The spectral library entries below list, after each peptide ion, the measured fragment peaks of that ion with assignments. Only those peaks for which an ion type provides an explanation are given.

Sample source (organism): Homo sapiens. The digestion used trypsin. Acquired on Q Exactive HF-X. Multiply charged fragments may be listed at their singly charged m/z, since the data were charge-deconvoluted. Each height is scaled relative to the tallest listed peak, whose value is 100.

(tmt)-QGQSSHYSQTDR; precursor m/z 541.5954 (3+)
m=110.072 h=100 (imm(H)), m=769.350 h=41 (y6), m=606.286 h=38 (y5), m=175.119 h=33 (y1), m=717.376 h=30 (b5), m=630.343 h=19 (b4),
m=543.312 h=19 (b3), m=136.076 h=15 (imm(Y)), m=699.365 h=14 (b5-H2O), m=906.410 h=13 (y7), m=689.381 h=13 (a5), m=415.252 h=11 (b2),
m=358.229 h=8 (b1), m=1622.779 h=8 (precursor), m=836.424 h=7 (b6-H2O), m=427.720 h=7 (b6^2), m=158.093 h=6 (y1-NH3), m=273.135 h=5 (int. HY-CO),
m=612.335 h=5 (b4-H2O), m=374.167 h=5 (y3-NH3), m=230.171 h=5 (cleaved tag), m=519.252 h=4 (y4), m=301.131 h=4 (int. HY), m=602.351 h=4 (a4),
m=225.099 h=4 (int. SH), m=515.317 h=4 (a3), m=197.104 h=4 (int. SH-CO), m=101.071 h=4 (imm(Q)), m=751.341 h=4 (y6-H2O), m=993.440 h=3 (y8),
m=112.087 h=3 (imm(R-NH3)), m=391.195 h=3 (y3), m=216.098 h=3 (int. QS), m=752.329 h=3 (y6-NH3), m=290.147 h=3 (y2), m=273.120 h=2 (y2-NH3),
m=502.227 h=2 (y4-NH3), m=1080.473 h=2 (y9), m=509.252 h=2 (b7^2), m=217.083 h=2 (int. TD)
Confidence: 99%

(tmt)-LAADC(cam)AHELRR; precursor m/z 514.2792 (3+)
m=110.071 h=100 (imm(H)), m=230.170 h=86 (cleaved tag), m=175.119 h=72 (y1), m=600.356 h=67 (b4), m=471.240 h=23 (y7^2), m=485.329 h=19 (b3),
m=133.043 h=18 (imm(C(cam))), m=760.387 h=18 (b5), m=112.087 h=18 (imm(R-NH3)), m=556.320 h=16 (y4-NH3), m=831.424 h=16 (b6), m=414.292 h=16 (b2),
m=924.446 h=15 (y7-NH3), m=710.406 h=14 (y5), m=693.379 h=12 (y5-NH3), m=158.092 h=11 (y1-NH3), m=343.254 h=10 (b1), m=427.277 h=10 (y3-NH3),
m=968.485 h=9 (b7), m=732.393 h=9 (a5), m=315.259 h=8 (a1), m=157.108 h=7 (y1-H2O), m=573.346 h=7 (y4), m=1097.526 h=7 (b8),
m=444.305 h=7 (y3), m=222.656 h=6 (y3^2)
Confidence: 99%